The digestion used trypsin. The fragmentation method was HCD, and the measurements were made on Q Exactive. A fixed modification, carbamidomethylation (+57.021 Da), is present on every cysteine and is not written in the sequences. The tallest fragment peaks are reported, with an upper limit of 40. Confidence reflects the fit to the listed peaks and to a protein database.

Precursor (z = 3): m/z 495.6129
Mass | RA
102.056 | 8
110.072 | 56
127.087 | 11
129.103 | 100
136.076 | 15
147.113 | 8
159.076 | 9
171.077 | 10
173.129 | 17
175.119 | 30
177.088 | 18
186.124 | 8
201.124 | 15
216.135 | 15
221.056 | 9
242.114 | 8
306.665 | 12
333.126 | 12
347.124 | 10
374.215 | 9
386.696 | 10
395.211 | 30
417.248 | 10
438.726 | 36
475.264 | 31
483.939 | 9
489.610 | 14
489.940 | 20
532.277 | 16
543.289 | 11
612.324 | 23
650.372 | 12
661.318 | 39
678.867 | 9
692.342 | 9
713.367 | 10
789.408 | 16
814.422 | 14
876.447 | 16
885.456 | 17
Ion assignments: 175.119 (y1 +R), 374.215 (y3 +QA), 475.264 (y4 +T), 612.324 (y5 +H), 306.665 (y5 2+), 713.367 (y6 +T), 814.422 (y7 +T), 885.456 (y8 +A), 543.289 (y10 2+ +SI), 678.867 (y13 2+ +GTL), 186.124 (b2 +KG), 489.610 (precursor-H2O 3+), 489.940 (precursor-NH3 3+), 110.072 (imm H)
Putative peptide: KGTLSIATTHTQAR
Confidence: 99%
Modifications: none
Precursor error: +4.2 ppm